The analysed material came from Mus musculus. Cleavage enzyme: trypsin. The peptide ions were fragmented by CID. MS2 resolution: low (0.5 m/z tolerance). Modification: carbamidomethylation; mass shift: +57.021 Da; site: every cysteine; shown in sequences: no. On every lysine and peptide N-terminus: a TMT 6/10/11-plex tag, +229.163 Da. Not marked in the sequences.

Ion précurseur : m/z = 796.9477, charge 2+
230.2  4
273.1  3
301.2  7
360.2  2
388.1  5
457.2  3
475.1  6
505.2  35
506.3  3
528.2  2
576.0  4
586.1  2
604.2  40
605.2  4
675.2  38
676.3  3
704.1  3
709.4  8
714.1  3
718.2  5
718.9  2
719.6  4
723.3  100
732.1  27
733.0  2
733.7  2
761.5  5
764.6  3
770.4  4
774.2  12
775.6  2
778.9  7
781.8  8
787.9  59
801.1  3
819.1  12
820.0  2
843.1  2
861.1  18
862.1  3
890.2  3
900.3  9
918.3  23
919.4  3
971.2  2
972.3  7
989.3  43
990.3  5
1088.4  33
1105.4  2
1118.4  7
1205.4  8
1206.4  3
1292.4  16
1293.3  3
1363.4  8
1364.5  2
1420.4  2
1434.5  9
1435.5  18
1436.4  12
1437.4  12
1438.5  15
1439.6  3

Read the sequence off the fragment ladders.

The precursor m/z of 796.9477 at charge 2+ translates to a neutral mass of 1591.881 Da.

y ions, from the C-terminus, starting at water plus a proton (19.018):
y2 505.2: +486.2 = possibly E + K(+229.16) (order not shown)
y3 604.2: +99.0 = V
y4 675.2: +71.0 = A
y5 774.2: +99.0 = V
y6 861.1: +86.9 = S
y8 1118.4: +257.3 = possibly A + W, or C(+57.02) + P, or E + Q, or R + T (order not shown)
y9 1205.4: +87.0 = S
y10 1292.4: +87.0 = S
Whole peptide (MH+) minus the last y ion: 300.5 = A with the terminal +229.16

For the b series, read from the N-terminus and start from a proton (1.007):
b2 388.1: +387.1 = possibly A + S, or G + T, after taking off the terminal +229.16 (order not shown)
b3 475.1: +87.0 = S
b5 732.1: +257.0 = possibly A + W, or C(+57.02) + P, or E + Q, or R + T (order not shown)
b6 819.1: +87.0 = S
b7 918.3: +99.2 = V
b9 1088.4: +170.1 = possibly A + V, or G + L/I (order not shown)
Delta mass, final b ion to full peptide (MH+ minus water): 486.5 = possibly E + K(+229.16) (order not shown)

From these steps alone: ASS[257.0 Da]SVAV[486.2 Da].

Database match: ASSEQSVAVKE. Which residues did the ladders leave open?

EQ accounts for the 257.0 gap (calc. 257.101).
K(+229.16)E accounts for the 486.2 gap (calc. 486.300).
Its calculated mass is 1591.882 Da, and the precursor gives 1591.881.

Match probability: 99%
Assignments: {"b10++": 723.3, "prec-H2O++": 787.9, "y7+ or b8+": 989.3, "y3+": 604.2, "y4+": 675.2, "y2+": 505.2, "b9+": 1088.4, "b5+": 732.1, "b7+": 918.3, "y6+": 861.1, "y10+": 1292.4, "y5+": 774.2, "b6+": 819.1, "b7-H2O+": 900.3, "y9+": 1205.4, "y8+": 1118.4, "b3+": 475.1, "b2+": 388.1, "y3+ isotope": 605.2, "a4+": 576.0, "y10+ isotope": 1293.3, "a7+": 890.2, "y4+ isotope": 676.3, "y6+ isotope": 862.1, "a5+": 704.1, "b7+ isotope": 919.4, "b5-H2O+": 714.1, "b6-H2O+": 801.1, "y9+ isotope": 1206.4, "y2+ isotope": 506.3, "b8-H2O+": 971.2, "b6+ isotope": 820.0, "b5+ isotope": 733.0}